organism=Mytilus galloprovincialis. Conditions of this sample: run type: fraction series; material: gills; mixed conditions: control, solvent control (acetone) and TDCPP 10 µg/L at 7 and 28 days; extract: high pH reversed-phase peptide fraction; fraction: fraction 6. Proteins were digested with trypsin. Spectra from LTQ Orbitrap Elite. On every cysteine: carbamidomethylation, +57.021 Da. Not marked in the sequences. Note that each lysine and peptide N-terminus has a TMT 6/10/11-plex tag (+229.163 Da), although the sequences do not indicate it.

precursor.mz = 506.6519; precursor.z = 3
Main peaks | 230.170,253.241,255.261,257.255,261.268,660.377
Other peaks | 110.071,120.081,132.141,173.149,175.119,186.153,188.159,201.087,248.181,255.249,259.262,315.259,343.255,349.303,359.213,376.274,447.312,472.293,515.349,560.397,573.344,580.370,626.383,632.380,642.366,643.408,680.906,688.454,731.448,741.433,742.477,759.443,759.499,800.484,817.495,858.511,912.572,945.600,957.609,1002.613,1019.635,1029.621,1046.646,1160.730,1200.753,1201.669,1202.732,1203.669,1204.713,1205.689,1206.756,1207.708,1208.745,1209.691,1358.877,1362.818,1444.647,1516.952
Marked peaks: 230.17: tag ion | 660.38: b4 | 175.12: y1 | 759.44: b5 | 573.34: b3 | 643.41: y3-NH3 | 359.21: b1 | 742.48: y4-NH3 | 642.37: b4-H2O | 515.35: y2-NH3 | 1029.62: y7-NH3 | 472.29: b2 | 858.51: b6 | 741.43: b5-H2O | 731.45: a5 | 759.50: y4 | 1046.65: y7 | 632.38: a4 | 945.60: y6 | 580.37: y8²⁺
Candidate: ELTSVVQKR, almost certain
Modifications: only the fixed ones
Precursor mass error: -0.3 ppm
Explained intensity: 23%
Bonds covered: 7 of 8
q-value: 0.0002
Protein: 40S ribosomal protein S3 (MGAL_10B073729, A0A8B6DCE2)
Protein positions: 68-76
Organism: Mytilus galloprovincialis
Precursor neutral mass: 1516.934 Da
Order taken from the database: Q7-K8